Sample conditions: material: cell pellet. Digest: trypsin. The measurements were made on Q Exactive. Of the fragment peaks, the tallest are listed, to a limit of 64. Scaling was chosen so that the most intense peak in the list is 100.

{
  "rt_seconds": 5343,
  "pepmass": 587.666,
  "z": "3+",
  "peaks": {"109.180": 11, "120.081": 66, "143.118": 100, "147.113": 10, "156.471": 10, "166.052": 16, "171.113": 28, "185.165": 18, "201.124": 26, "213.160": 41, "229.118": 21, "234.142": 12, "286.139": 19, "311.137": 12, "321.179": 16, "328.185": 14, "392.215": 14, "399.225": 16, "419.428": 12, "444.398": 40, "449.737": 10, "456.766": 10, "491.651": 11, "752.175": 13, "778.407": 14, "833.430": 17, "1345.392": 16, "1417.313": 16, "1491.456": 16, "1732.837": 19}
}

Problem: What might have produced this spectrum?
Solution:
* GIDIVALFVEAQLASSK: 0.99

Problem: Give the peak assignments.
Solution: {"120.081": "immonium F", "143.118": "a2", "147.113": "y1", "171.113": "b2", "185.165": "IV-CO internal", "201.124": "ID-CO internal", "213.160": "IV internal", "229.118": "ID internal", "234.142": "y2", "286.139": "b3", "321.179": "y3", "328.185": "DIV internal", "392.215": "y4", "399.225": "b4", "833.430": "y8"}

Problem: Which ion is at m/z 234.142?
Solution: Ion y2 is the peak at m/z 234.142: the last 2 residues (SK), charge 1+.